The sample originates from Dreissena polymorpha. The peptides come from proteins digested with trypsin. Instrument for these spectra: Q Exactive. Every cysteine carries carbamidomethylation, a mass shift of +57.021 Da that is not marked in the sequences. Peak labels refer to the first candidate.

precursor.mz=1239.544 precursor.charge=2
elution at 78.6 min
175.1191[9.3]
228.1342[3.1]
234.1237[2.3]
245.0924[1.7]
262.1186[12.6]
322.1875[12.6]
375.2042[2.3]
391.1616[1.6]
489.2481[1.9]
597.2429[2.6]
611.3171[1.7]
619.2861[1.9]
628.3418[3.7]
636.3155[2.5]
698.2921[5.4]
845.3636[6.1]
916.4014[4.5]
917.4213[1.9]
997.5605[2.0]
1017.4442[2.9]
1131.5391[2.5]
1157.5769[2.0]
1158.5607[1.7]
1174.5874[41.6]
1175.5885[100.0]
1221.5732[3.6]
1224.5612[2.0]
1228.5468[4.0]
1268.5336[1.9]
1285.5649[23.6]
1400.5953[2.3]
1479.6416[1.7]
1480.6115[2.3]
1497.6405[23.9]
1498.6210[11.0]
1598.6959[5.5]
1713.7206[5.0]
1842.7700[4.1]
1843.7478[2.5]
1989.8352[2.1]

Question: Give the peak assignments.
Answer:
ion	m/z
y1	175.1191
internal NI	228.1342
a2	234.1237
b2-17	245.0924
b2	262.1186
y2	322.1875
b3	375.2042
internal NFE	391.1616
b4	489.2481
y4	597.2429
b5-17	619.2861
b5	636.3155
y5	698.2921
y6	845.3636
y7	916.4014
y8	1017.4442
y10	1228.5468
y11-17	1268.5336
y11	1285.5649
y12	1400.5953
y13-18	1479.6416
y13-17	1480.6115
y13	1497.6405
y14	1598.6959
y15	1713.7206
y16	1842.7700
y17	1989.8352

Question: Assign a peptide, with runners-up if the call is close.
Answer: FNINFEDTPDGPNTAFTCDFR, 99%

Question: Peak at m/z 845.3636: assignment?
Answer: m/z 845.3636 corresponds to y6, i.e. the last 6 residues (FTCDFR), charge 1+.

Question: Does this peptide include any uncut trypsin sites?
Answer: No site was missed.